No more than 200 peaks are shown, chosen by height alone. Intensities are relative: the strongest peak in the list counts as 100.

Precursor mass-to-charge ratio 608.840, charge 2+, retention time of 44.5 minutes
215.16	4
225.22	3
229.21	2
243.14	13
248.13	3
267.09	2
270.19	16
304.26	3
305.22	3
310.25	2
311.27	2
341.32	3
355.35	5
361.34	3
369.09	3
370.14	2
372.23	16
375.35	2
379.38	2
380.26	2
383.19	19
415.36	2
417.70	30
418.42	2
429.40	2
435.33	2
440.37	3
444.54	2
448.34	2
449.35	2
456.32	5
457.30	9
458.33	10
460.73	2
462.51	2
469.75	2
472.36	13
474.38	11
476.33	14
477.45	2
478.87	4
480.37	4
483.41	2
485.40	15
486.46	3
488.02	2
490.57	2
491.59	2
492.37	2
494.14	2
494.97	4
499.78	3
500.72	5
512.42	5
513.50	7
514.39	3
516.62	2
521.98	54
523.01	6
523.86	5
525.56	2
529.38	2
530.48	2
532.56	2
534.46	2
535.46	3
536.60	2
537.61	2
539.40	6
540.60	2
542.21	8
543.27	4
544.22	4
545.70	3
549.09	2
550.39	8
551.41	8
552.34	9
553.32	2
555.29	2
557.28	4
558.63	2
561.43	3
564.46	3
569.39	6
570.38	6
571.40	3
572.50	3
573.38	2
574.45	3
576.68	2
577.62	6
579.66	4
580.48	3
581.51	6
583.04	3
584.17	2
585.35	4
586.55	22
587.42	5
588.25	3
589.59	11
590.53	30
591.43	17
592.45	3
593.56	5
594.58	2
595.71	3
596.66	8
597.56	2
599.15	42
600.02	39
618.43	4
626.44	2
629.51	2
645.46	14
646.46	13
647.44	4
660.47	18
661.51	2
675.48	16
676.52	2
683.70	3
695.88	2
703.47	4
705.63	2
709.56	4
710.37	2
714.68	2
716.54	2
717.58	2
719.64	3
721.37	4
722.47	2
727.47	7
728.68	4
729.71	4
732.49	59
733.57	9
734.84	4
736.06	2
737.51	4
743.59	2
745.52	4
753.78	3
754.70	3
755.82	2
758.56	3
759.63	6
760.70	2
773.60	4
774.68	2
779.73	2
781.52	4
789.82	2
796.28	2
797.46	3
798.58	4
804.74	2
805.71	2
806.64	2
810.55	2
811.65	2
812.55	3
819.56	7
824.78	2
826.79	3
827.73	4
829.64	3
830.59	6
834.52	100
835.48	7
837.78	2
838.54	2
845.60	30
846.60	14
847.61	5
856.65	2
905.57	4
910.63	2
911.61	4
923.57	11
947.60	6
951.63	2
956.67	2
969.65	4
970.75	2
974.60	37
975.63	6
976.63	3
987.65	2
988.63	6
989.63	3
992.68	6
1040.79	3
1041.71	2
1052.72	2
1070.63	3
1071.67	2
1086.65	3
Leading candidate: IEEIGGGSILTK (almost certain, 99%)
Mods: none | Chemical formula: C53H93N13O19 | Intensity explained: 22% | Backbone bonds with an ion: 11 of 11 | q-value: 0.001 | Protein match: ATPase domain-containing protein (SAMN02745229_03359, A0A1M6CMB5) | Order not shown by the fragments: none
Peaks accounted for:
248.13: y(2)+
361.34: y(3)+
474.38: y(4)+
561.43: y(5)+
618.43: y(6)+
675.48: y(7)+
732.49: y(8)+
845.60: y(9)+
974.60: y(10)+
552.34: y(11)++
243.14: b(2)+
372.23: b(3)+
485.40: b(4)+
969.65: b(10)+
1070.63: b(11)+
225.22: b(2)-H2O+
215.16: a(2)+
457.30: a(4)+
486.46: b(4)+ isotope
676.52: y(7)+ isotope
733.57: y(8)+ isotope
846.60: y(9)+ isotope
970.75: b(10)+ isotope
975.63: y(10)+ isotope
1071.67: b(11)+ isotope

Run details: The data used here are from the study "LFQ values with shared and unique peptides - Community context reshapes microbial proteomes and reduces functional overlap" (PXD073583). Conditions of this sample: medium: YCFA medium. Cleavage enzyme: trypsin. The method of fragmentation was CID. Expect fragment mass errors of up to 0.5 m/z.